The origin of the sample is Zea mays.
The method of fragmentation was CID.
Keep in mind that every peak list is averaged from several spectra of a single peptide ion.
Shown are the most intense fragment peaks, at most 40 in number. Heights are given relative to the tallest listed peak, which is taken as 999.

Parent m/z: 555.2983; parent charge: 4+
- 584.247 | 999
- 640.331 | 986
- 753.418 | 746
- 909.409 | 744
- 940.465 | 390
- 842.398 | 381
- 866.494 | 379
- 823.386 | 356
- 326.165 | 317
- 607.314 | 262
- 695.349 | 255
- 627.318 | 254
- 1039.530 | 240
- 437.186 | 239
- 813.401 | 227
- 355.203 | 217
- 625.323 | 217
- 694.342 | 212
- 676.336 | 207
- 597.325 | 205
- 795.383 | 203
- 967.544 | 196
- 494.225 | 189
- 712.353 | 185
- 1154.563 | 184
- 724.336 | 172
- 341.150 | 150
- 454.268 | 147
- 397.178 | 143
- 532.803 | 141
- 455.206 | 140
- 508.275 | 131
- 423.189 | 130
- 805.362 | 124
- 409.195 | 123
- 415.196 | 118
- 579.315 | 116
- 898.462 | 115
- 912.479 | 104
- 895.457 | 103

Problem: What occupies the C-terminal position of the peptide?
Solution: Lysine (K)

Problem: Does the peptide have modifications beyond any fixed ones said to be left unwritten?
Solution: No modifications to list.

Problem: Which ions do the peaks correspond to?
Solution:
y3+ +HAK	355.203
y4+ +V	454.268
y6+ +GE	640.331
y7+ +L	753.418
y8+ +L	866.494
y9+ +T	967.544
y10++ +P	532.803
b3+ +EER	415.196
b5+ +PL	625.323
b6+ +S	712.353
b8+ +EV	940.465
b9+ +V	1039.530
b10+ +D	1154.563
b3-H2O+	397.178
b4-H2O+	494.225
b5-H2O+	607.314
b6-H2O+	694.342
b7-H2O+	823.386
a5+	597.325
a8+	912.479
internal-GEVH	423.189

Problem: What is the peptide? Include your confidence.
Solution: EERPLSEVVDPTLLGEVHAK
Certainty: secure, 99%

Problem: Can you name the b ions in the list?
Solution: b3, b5, b6, b8, b9 and b10.

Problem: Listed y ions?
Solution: y3, y4, y6, y7, y8, y9 and y10.

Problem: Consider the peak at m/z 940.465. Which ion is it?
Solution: The signal at m/z 940.465 corresponds to b8+, namely the first 8 residues (EERPLSEV), charge 1+.